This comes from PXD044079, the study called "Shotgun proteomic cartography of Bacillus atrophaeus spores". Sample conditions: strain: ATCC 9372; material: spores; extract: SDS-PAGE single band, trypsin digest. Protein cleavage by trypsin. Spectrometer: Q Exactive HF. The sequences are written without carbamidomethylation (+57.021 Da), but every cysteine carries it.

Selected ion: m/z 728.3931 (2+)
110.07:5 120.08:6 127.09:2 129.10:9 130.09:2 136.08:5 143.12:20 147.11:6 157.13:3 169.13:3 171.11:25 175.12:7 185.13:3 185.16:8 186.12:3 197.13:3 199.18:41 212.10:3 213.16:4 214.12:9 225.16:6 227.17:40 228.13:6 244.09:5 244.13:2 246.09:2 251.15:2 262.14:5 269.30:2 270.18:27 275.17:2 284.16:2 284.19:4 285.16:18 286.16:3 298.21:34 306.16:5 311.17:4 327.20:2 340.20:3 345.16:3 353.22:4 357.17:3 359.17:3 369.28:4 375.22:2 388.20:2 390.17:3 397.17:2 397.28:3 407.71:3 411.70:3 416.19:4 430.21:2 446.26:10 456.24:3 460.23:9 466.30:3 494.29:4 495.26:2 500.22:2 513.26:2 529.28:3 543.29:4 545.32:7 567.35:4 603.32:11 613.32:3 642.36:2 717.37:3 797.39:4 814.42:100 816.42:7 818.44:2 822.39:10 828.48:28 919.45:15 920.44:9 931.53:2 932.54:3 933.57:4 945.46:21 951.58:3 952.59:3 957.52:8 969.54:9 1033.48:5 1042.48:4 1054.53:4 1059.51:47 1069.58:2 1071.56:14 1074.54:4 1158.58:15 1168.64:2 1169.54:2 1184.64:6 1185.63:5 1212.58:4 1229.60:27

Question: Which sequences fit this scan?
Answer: {"LIAVNMPNPTVMR": "secure"}

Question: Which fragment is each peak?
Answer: 157.13 -> internal-IA-CO | 175.12 -> y1 | 185.13 -> internal-IA | 186.12 -> internal-VN-CO | 199.18 -> a2 | 212.10 -> internal-PN | 214.12 -> internal-VN | 227.17 -> b2 | 246.09 -> internal-NM | 284.19 -> internal-IAV | 285.16 -> internal-AVN | 298.21 -> b3 | 306.16 -> y2 | 345.16 -> internal-VNM | 369.28 -> a4 | 388.20 -> y3-NH3 | 397.28 -> b4 | 407.71 -> y7++ | 416.19 -> internal-AVNM | 603.32 -> y5 | 642.36 -> b6 | 717.37 -> y6 | 797.39 -> y7-NH3 | 814.42 -> y7 | 945.46 -> y8 | 1042.48 -> y9-NH3 | 1059.51 -> y9 | 1158.58 -> y10 | 1212.58 -> y11-NH3 | 1229.60 -> y11
Apparently also in the isolation window: GIVLNEPSVVALDK, 2+, precursor 727.42. Ions: 147.11 -> y1 | 171.11 -> b2 | 262.14 -> y2 | 270.18 -> b3 | 375.22 -> y3 | 446.26 -> y4 | 828.48 -> y8 | 957.52 -> y9 | 1071.56 -> y10